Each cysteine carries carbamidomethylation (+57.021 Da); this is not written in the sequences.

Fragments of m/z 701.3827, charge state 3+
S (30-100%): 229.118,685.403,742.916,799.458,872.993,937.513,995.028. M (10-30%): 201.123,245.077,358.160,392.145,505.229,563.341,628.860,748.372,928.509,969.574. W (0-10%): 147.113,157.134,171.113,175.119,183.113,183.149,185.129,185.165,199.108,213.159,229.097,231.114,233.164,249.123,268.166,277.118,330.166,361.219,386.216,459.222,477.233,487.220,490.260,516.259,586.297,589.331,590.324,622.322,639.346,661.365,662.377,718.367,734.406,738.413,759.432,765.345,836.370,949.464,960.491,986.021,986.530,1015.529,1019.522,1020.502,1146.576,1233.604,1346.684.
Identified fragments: 175.119 (y1 +R); 361.219 (y3 +VS); 490.260 (y4 +E); 589.331 (y5 +V); 759.432 (y7 +GL); 969.574 (y9 +PI); 563.341 (y10(2+) +R); 628.860 (y11(2+) +M); 685.403 (y12(2+) +L); 742.916 (y13(2+) +D); 799.458 (y14(2+) +I); 872.993 (y15(2+) +F); 937.513 (y16(2+) +E); 995.028 (y17(2+) +D); 229.118 (b2 +ID); 358.160 (b3 +E); 505.229 (b4 +F); 734.406 (y13-17(2+)); 928.509 (y16-18(2+)); 986.021 (y17-18(2+)); 487.220 (b4-18); 201.123 (a2); 330.166 (a3); 477.233 (a4); 171.113 (internal IG); 185.165 (internal LV-28); 213.159 (internal LV); 245.077 (internal DE); 249.123 (internal EF-28); 268.166 (internal PIG); 277.118 (internal EF); 392.145 (internal DEF); 516.259 (internal DLMR); 986.530 (y17-18(2+) isotope)
Top hit: IDEFIDLMRPIGLVEVSR [confident]
Formula: C94H156N24O28S | Calculated mass: 2101.1242 Da | Share of listed intensity explained: 85% | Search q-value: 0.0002 | Precursor neutral mass: 2101.126 Da | Order not fixed by the main ion series: P10-I11, G12-L13, V16-S17

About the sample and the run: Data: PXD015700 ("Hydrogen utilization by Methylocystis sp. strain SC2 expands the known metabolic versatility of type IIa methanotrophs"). The sample is from Methylocystis hydrogenophila. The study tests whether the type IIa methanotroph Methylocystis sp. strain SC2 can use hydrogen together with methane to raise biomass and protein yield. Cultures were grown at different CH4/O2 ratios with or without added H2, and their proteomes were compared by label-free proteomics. Experimental condition: strain: SC2; material: cells. Protease used: trypsin. Acquisition was done on Q Exactive.